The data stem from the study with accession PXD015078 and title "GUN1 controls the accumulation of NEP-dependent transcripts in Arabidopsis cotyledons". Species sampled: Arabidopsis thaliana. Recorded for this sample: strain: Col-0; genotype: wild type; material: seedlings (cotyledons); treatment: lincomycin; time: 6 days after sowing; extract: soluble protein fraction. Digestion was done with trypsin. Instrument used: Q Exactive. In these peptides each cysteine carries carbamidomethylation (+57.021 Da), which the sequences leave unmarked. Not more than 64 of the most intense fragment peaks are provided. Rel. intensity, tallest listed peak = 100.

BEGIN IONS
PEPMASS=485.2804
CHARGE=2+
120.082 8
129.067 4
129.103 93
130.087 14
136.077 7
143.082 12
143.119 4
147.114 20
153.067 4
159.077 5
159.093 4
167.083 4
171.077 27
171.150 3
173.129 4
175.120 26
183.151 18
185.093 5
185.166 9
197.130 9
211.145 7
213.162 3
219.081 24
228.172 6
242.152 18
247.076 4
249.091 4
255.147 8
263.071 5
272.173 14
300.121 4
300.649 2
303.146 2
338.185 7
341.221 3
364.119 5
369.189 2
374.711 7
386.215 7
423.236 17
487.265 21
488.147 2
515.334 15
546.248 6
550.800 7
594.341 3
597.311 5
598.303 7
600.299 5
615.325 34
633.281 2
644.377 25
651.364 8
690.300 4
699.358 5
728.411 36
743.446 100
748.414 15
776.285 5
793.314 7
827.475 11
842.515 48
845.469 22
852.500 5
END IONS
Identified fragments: [(143.082, "b2"), (175.120, "y1"), (242.152, "b3"), (255.147, "y2-NH3"), (272.173, "y2"), (341.221, "internal VLQ"), (369.189, "y3-NH3"), (386.215, "y3"), (487.265, "y4"), (597.311, "y5-H2O"), (598.303, "y5-NH3"), (615.325, "y5"), (728.411, "y6"), (827.475, "y7")]
Proposed sequence: AAVLQTNPR (prob. 99%)
Mods: none; Elemental formula: C41H72N14O13; Calculated mass: 968.5403 Da; Mass error: +6.1 ppm; Cleavages seen: 7 of 8; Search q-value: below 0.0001; Measured neutral mass: 968.546 Da; Residues the ladder does not order: none